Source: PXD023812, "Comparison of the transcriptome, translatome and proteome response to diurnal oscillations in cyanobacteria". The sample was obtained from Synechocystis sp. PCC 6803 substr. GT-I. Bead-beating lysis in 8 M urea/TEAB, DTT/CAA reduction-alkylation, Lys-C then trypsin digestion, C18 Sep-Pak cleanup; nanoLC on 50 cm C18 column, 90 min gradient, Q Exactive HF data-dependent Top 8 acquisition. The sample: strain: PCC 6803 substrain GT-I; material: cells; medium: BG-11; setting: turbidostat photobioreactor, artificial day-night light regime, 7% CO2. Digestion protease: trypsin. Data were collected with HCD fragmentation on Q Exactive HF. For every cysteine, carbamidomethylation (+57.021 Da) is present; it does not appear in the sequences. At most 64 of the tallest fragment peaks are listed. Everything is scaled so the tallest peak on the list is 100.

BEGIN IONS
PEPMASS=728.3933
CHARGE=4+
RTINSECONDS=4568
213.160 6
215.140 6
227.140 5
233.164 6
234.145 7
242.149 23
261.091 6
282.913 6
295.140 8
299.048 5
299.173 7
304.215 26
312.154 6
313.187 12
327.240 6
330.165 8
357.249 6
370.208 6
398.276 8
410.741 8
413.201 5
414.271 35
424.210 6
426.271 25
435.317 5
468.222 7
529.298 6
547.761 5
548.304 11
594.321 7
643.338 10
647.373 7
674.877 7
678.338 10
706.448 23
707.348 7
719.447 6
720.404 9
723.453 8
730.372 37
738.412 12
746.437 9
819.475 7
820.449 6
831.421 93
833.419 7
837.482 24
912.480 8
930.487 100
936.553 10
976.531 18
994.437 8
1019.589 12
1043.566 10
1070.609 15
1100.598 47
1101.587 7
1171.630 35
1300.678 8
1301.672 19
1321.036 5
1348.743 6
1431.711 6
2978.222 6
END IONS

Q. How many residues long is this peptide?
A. A total of 29 residues.

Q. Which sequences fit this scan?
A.
1. LAGLAPNTVVTLESLMEAGIVTSNDGPLK [99%]

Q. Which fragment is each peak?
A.
213.160	internal-IV
215.140	internal-TL
242.149	b3
261.091	internal-ME
312.154	internal-LES-H2O
313.187	internal-AGLA
330.165	internal-LES
357.249	y3
398.276	a5
414.271	y4
426.271	b5
529.298	y5
643.338	y6
707.348	y14-H2O 2+
720.404	b8-H2O
730.372	y7
738.412	b8
819.475	b9-H2O
820.449	b9-NH3
831.421	y8
837.482	b9
912.480	y9-H2O
930.487	y9
936.553	b10
1019.589	b11-H2O
1043.566	y10
1100.598	y11
1171.630	y12
1300.678	y13
1348.743	b14-H2O
1431.711	y14

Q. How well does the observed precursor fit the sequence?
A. The m/z calculates to 728.3928, so the error is +0.7 ppm.

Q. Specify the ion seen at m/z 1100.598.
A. What appears at m/z 1100.598 is y11, namely the last 11 residues (GIVTSNDGPLK), charge 1+.